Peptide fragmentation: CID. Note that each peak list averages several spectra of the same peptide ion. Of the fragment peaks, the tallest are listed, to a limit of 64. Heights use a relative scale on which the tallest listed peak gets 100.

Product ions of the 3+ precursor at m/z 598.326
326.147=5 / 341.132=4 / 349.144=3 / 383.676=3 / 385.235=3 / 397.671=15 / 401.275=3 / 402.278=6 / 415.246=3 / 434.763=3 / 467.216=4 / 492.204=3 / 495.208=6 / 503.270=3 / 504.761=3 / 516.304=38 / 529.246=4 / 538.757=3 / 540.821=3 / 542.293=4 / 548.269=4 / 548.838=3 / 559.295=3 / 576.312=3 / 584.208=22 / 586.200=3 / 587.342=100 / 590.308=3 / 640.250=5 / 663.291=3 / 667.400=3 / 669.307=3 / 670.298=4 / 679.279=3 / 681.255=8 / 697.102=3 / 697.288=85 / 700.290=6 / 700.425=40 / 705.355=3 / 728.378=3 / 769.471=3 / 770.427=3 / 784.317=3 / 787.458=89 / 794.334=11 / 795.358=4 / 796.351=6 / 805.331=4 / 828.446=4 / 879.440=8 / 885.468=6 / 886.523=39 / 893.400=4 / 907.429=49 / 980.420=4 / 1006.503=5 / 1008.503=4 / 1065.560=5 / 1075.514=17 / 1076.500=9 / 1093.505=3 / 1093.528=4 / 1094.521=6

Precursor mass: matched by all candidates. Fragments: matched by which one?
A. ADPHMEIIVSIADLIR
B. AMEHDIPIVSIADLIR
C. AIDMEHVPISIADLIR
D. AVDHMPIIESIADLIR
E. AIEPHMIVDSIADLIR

B, namely AMEHDIPIVSIADLIR.

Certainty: 99%
What each peak is:
m/z 587.342: y5
m/z 787.458: y7
m/z 697.288: b6
m/z 907.429: b8
m/z 700.425: y6
m/z 886.523: y8
m/z 516.304: y4
m/z 584.208: b5
m/z 1075.514: b10-H2O
m/z 397.671: b7++
m/z 794.334: b7
m/z 1076.500: b10-H2O M+1
m/z 879.440: a8
m/z 495.208: int. EHDI
m/z 1094.521: b10 M+1
m/z 1006.503: b9
m/z 1093.528: b10
m/z 548.838: y10++
m/z 770.427: y7-NH3
m/z 349.144: b6++
m/z 434.763: y8-H2O++
m/z 679.279: b6-H2O
m/z 769.471: y7-H2O
m/z 385.235: y7-H2O++
m/z 401.275: y3